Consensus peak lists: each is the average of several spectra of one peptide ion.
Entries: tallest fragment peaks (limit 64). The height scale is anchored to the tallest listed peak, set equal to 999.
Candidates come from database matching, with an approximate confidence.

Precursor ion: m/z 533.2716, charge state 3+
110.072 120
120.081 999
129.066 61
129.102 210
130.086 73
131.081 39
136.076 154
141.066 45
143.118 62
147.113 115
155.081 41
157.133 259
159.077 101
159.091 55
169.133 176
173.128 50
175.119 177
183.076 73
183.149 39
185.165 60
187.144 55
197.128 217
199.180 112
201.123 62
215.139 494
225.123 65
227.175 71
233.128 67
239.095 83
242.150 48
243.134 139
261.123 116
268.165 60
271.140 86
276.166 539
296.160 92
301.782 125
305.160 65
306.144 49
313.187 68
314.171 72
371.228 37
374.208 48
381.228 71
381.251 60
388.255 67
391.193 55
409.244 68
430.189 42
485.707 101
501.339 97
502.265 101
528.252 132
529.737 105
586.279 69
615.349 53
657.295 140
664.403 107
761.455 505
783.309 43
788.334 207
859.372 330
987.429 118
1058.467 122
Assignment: ELALLAQAMEHDTR 99%
Elemental formula: C67H112N20O23S | Intensity explained: 40% | Bonds covered: 12 of 13 | From protein: Probable diguanylate cyclase DgcQ (dgcQ, P76330) | Location: 306-319 | Organism: Escherichia coli | Order not shown by the fragments: E1-L2
Identified fragments:
110.072: imm H
175.119: y1
215.139: a2
225.123: b2-H2O
243.134: b2
271.140: int. AQA
276.166: y2
296.160: b3-H2O
313.187: int. LAQ
314.171: b3
391.193: y3
409.244: b4-H2O
430.189: y7++
485.707: y8-NH3++
528.252: y4
529.737: y9++
586.279: y10++
657.295: y5
788.334: y6
859.372: y7
987.429: y8
1058.467: y9

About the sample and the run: Biological source: Escherichia coli. The spectra were recorded with HCD fragmentation.